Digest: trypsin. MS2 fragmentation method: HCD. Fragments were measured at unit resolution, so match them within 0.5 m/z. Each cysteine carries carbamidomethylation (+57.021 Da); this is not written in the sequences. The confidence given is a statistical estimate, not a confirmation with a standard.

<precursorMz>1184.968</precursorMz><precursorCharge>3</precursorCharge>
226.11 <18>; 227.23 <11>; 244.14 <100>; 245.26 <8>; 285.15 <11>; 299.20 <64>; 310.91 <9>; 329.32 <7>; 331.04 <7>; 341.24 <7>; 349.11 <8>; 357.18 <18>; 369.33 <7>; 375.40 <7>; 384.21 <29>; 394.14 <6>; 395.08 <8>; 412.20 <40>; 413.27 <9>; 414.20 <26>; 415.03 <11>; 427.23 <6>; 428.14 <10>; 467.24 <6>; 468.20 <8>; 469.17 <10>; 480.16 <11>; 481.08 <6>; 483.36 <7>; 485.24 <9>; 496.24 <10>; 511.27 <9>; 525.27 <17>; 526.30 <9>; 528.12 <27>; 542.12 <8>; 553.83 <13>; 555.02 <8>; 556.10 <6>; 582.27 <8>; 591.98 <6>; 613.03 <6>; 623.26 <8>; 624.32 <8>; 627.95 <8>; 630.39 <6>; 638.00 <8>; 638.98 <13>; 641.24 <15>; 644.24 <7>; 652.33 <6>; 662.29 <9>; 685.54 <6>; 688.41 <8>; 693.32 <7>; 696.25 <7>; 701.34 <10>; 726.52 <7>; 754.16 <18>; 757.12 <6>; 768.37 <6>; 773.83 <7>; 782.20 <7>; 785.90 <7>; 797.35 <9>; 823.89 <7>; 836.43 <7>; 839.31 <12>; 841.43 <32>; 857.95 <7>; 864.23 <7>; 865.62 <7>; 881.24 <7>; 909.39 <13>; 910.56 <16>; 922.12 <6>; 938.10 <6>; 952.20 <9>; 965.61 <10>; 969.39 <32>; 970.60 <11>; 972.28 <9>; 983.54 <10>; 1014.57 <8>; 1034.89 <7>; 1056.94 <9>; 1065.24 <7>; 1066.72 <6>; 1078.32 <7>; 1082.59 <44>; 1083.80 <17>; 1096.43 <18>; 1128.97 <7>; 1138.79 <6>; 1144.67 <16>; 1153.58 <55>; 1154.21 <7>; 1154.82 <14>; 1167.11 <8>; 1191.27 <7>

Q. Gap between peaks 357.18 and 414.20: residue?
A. The spacing comes out at 57.02. That corresponds to glycine (G), residue mass 57.02.

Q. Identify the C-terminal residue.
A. Lysine (K).

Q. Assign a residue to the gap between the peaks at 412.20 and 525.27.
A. Delta = 113.07; match: leucine or isoleucine (L/I) (residue mass 113.08).

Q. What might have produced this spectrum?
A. IANIIGGEASGIYFTSGGTESNFLAIQSLLNGLPK (confidence 0.90)

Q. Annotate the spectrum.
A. y2 244.14; y3 357.18; y4 414.20; y5 528.12; y6 641.24; y8 841.43; y9 969.39; y9 2+ 485.24; y10 1082.59; y11 1153.58; b3 299.20; b4 412.20; b5 525.27; b6 582.27; b8 768.37; b9 839.31; b11 983.54; b12 1096.43; y2-H2O 226.11; y5-NH3 511.27; y6-H2O 623.26; b4-H2O 394.14; b10-NH3 909.39; a4 384.21; b4 iso1 413.27

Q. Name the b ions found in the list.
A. b3, b4, b5, b6, b8, b9, b11 and b12.